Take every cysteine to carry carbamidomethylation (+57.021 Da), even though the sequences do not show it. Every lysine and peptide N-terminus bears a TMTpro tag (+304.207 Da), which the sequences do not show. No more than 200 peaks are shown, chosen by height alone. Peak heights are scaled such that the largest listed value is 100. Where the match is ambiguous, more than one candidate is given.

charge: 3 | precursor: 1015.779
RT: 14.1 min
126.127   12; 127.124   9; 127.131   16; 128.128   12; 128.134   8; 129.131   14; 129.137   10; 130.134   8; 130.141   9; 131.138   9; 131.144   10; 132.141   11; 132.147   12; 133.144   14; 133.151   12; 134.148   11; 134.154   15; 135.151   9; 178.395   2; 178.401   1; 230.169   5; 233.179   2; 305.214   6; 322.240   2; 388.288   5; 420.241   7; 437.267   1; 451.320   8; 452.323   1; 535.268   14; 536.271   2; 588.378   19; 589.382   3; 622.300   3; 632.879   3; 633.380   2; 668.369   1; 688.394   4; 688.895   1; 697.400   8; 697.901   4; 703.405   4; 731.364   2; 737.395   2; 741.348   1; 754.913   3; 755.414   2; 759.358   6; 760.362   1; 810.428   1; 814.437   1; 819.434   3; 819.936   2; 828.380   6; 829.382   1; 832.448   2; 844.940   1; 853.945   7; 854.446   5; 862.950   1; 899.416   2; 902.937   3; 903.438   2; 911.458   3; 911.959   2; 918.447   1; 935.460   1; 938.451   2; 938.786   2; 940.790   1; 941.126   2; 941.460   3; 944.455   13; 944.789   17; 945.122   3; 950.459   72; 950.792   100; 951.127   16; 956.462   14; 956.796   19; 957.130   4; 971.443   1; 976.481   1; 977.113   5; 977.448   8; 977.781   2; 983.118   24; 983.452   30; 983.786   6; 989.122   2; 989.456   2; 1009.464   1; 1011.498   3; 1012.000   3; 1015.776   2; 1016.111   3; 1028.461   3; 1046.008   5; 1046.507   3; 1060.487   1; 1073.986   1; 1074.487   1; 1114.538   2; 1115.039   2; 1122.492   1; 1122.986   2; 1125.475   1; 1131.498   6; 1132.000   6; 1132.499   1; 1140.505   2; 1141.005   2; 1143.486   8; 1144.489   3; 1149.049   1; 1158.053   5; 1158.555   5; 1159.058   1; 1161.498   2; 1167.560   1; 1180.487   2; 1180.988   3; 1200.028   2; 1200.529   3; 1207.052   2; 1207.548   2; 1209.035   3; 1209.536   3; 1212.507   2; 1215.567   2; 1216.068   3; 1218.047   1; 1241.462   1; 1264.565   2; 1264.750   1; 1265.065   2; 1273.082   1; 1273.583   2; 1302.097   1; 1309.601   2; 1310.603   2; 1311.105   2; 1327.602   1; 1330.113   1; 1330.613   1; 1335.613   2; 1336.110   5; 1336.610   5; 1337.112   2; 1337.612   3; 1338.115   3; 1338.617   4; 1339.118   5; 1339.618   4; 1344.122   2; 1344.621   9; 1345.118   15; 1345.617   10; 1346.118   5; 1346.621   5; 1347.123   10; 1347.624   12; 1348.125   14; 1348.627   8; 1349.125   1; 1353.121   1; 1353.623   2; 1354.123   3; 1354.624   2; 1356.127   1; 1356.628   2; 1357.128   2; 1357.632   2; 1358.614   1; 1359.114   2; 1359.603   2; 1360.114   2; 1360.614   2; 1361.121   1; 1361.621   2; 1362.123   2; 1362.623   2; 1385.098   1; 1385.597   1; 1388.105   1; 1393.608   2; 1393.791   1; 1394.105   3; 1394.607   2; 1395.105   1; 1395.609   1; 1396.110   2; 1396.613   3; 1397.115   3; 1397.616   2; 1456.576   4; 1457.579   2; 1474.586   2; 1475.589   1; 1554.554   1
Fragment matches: y1 +K = 451.320, y2 +H = 588.378, y3 +D = 703.405, y4 +E = 832.448, y5 +K = 1264.750, y5(2+) = 632.879, y6 +E = 1393.791, y6(2+) = 697.400, y7(2+) +D = 754.913, y8(2+) +E = 819.434, y9(2+) +S(ph) = 902.937, y12(2+) +AED = 1060.487, y14(2+) +HS(ph) = 1212.507, b1 +D = 420.241, b2 +D = 535.268, b3 +S = 622.300, b4 +H = 759.358, b8 = 1241.462, y4-18 = 814.437, y6-18(2+) = 688.394, y8-18(2+) = 810.428, y9-98(2+) = 853.945, y10-98(2+) = 911.458, y12-98(2+) = 1011.498, y15-98(2+) = 1207.052, y16-98(2+) = 1264.565, b4-18 = 741.348, b5-98 = 828.380, b6-98 = 899.416, b7-98 = 1028.461, b8-98 = 1143.486, b11-98 = 1554.554, b15-98(2+) = 1180.487, a4 = 731.364, prec-98(3+) = 983.118, prec(3+) = 1015.776, cleaved tag = 305.214, reporter = 126.127, reporter = 127.124, reporter = 127.131, reporter = 128.128, reporter = 128.134, reporter = 129.131, reporter = 129.137, reporter = 130.134, reporter = 130.141, reporter = 131.138, reporter = 131.144, reporter = 132.141, reporter = 132.147, reporter = 133.144, reporter = 133.151, reporter = 134.148, reporter = 134.154, reporter = 135.151, y1+i = 452.323, b2+i = 536.271, y2+i = 589.382, y5(2+)+i = 633.380, y6-18(2+)+i = 688.895, y6(2+)+i = 697.901, y7(2+)+i = 755.414, b4+i = 760.362, y8(2+)+i = 819.936, b5-98+i = 829.382, y9-98(2+)+i = 854.446, y9(2+)+i = 903.438, y10-98(2+)+i = 911.959, prec-98(3+)+i = 983.452, prec-98(3+)+2i = 983.786, y12-98(2+)+i = 1012.000, prec(3+)+i = 1016.111, b8-98+i = 1144.489, b15-98(2+)+i = 1180.988, y15-98(2+)+i = 1207.548, y16-98(2+)+i = 1265.065
Proposed peptide: DDSHS(ph)AEDS(ph)EDEKEDHK - near certain, 99%
PTMs: phosphorylation on S5 and phosphorylation on S9 | Elemental formula: C100[13C]21H190N26[15N]6O54P2 | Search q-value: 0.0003 | Protein match: Nuclear ubiquitous casein and cyclin-dependent kinase substrate 1 (NUCKS1, Q9H1E3) | Position in protein: 71-87 | Measured neutral mass: 3044.315 Da

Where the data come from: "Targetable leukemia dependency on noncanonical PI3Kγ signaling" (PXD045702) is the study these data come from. Organism: Homo sapiens. Sample conditions: extract: phosphopeptide enrichment (Fe-NTA). The proteins had been digested by trypsin. Measured on Orbitrap Fusion Lumos (HCD).